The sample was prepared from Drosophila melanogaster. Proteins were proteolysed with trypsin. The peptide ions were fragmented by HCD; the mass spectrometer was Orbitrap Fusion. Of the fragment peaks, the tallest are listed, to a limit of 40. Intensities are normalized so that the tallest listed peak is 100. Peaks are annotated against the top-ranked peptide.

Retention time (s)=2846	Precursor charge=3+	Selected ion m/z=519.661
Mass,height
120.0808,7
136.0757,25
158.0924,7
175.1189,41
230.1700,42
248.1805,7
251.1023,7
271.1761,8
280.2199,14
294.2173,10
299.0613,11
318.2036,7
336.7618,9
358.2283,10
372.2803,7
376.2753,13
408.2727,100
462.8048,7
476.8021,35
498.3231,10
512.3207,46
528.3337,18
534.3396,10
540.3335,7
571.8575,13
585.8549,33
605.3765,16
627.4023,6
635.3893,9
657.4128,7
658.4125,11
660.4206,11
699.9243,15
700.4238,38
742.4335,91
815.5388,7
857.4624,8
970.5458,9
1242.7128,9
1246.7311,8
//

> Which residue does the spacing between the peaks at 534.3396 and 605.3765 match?
It works out to 71.0369, which fits alanine (A) (residue mass 71.0371).

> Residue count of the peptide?
The peptide is 9 residues long.

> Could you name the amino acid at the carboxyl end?
Arginine, symbol R.

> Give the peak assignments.
175.1189  y1 +R
534.3396  y4 +FVL
605.3765  y5 +A
742.4335  y6 +H
857.4624  y7 +D
970.5458  y8 +I
294.2173  b1^2 +[+229.1629]-K[+229.1629]
815.5388  b3 +ID
408.2727  b3^2
476.8021  b4^2 +H
512.3207  b5^2 +A
585.8549  b6^2 +F
635.3893  b7^2 +V
158.0924  y1-NH3
271.1761  y2-NH3
120.0808  imm(F)
230.1700  intact tag

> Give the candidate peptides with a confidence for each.
[+229.1629]-K[+229.1629]IDHAFVLR (prob. 0.99)

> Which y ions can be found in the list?
y1, y4, y5, y6, y7 and y8.

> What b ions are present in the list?
b1, b3, b4, b5, b6 and b7.

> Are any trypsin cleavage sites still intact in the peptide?
Yes, 1: after K1.